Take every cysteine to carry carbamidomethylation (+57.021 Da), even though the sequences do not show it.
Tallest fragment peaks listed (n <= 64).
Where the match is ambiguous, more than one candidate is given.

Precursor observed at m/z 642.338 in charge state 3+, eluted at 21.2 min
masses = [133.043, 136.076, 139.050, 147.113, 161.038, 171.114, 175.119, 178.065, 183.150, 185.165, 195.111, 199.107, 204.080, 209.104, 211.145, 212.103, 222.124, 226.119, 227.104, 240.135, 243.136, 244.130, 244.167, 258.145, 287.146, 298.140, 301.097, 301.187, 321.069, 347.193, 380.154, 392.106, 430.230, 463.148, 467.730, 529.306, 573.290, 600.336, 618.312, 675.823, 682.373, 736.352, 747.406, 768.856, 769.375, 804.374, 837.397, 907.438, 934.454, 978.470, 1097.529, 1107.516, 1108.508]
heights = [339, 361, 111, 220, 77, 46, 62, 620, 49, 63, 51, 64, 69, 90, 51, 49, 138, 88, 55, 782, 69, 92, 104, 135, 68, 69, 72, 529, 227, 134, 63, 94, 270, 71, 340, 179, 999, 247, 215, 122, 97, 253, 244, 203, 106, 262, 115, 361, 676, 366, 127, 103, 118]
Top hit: EKIETVKYPTYPEAEK, 0.99
Modifications: none | Molecular formula: C88H137N19O29 | Share of listed intensity explained: 44% | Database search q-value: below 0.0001 | Organism: Mus musculus | Measured neutral mass: 1923.992 Da | Order taken from the database: E1-K2, I3-Y8, P12-E13, A14-E15
Peaks accounted for: 136.076: immonium Y | 147.113: y1+ | 171.114: int. PT-CO | 199.107: int. PT | 227.104: int. PE | 240.135: b2-H2O+ | 243.136: int. IE | 258.145: b2+ | 287.146: y5++ | 298.140: int. PEA | 347.193: y3+ | 467.730: y8++ | 573.290: y5+ | 682.373: b6-H2O+ | 736.352: y6+ | 769.375: y13-NH3++ | 837.397: y7+ | 934.454: y8+

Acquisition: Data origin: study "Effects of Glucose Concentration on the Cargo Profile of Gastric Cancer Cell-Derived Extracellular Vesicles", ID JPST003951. This one is from Mus musculus. EVs isolated from conditioned media of GAN-KP cells; proteins analysed by LC-MS/MS on a Q Exactive and searched against SwissProt Mus musculus. Sample conditions: strain: GAN-KP gastric cancer cells; material: extracellular vesicles from conditioned medium. Proteins were digested with trypsin. These spectra were measured on Q Exactive.